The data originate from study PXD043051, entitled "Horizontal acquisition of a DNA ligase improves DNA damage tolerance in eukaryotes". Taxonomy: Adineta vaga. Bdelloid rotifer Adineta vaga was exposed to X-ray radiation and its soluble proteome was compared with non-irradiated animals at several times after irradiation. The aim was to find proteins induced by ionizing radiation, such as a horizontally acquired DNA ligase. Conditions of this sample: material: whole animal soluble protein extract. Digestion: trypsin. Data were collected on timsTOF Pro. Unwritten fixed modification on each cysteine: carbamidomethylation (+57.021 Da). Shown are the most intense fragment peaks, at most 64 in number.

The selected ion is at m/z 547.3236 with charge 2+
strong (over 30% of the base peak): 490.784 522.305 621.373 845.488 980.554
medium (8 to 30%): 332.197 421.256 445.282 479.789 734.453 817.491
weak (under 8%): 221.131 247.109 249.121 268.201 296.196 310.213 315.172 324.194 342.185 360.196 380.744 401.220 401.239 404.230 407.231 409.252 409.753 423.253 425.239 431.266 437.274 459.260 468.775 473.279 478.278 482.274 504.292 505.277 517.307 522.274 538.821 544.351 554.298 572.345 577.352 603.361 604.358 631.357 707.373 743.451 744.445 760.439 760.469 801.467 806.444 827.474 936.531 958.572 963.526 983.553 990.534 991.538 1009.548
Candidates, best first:
1. LYT[Dehydrated]LVTFVR: probable
PTMs: dehydration on T3
Elemental formula: C54H84N12O12
Error: -0.5 ppm
Share of listed intensity explained: 68%
Bond coverage: 6 of 8
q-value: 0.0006
Peak annotations:
621.373: y5
522.305: y4
980.554: y8
490.784: y8(2+)
734.453: y6
445.282: a4
332.197: a3
817.491: y7
421.256: y3
404.230: y3-17
360.196: b3
459.260: int(YT[Dehydrated]LV)
482.274: y8-17(2+)
544.351: a5
296.196: int(T[Dehydrated]LV)
409.753: y7(2+) M+1
409.252: y7(2+)
473.279: b4
572.345: b5
603.361: y5-18
504.292: y4-18
247.109: int(YT[Dehydrated])
505.277: y4-17
538.821: p-17(2+)
342.185: b3-18
963.526: y8-17